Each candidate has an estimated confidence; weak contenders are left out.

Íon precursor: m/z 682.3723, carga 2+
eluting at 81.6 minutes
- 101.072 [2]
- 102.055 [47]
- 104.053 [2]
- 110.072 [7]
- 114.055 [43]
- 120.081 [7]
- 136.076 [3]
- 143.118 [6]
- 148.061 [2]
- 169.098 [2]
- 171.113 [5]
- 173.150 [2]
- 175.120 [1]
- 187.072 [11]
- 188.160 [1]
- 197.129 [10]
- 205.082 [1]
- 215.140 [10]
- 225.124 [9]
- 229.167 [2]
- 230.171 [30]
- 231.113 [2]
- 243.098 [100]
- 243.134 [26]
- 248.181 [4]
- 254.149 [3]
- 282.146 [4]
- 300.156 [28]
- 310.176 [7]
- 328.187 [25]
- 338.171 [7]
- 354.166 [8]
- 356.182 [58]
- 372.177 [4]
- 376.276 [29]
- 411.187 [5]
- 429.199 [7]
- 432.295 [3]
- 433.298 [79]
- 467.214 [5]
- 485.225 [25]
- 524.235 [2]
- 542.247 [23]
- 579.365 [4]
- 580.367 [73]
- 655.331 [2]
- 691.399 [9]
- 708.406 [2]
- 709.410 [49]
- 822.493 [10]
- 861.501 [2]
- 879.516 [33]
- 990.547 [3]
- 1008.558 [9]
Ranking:
1) [Acetyl]-AELEGLEFGK[TMT6plex] [0.99]
Chemical formula: C59[13C]4H99N12[15N]O20
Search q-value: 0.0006
Protein match: Myosin IG (MYO1G, A0A669DJN1)
Species: Oreochromis niloticus
Precursor neutral mass: 1362.730 Da
Stretches of unproven order: none
Interpreted peaks:
376.276,y1
433.298,y2
580.367,y3
709.410,y4
822.493,y5
879.516,y6
1008.558,y7
114.055,b1
243.098,b2
356.182,b3
485.225,b4
542.247,b5
655.331,b6
691.399,y4-H2O
861.501,y6-H2O
990.547,y7-H2O
338.171,b3-H2O
467.214,b4-H2O
524.235,b5-H2O
328.187,a3
143.118,internal GL-CO
171.113,internal GL
187.072,internal EG
215.140,internal EL-CO
225.124,internal EL-H2O
243.134,internal EL
282.146,internal LEG-H2O
300.156,internal LEG
354.166,internal ELE-H2O
372.177,internal ELE
429.199,internal ELEG
102.055,immonium E
120.081,immonium F
230.171,tag ion

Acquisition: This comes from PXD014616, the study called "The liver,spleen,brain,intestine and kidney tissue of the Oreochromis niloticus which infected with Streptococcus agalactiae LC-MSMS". Sample organism: Oreochromis niloticus niloticus. Nile tilapia were infected with a virulent Streptococcus agalactiae strain (HN016) or its attenuated passage-derived strain (YM001), alongside uninfected controls, to study how the pathogen causes acute meningitis. Host tissues were analysed by TMT-labelled quantitative proteomics with high-pH peptide fractionation. Recorded for this sample: fraction: 5. Enzyme used for proteolysis: trypsin. Recorded with HCD fragmentation (instrument: Q Exactive).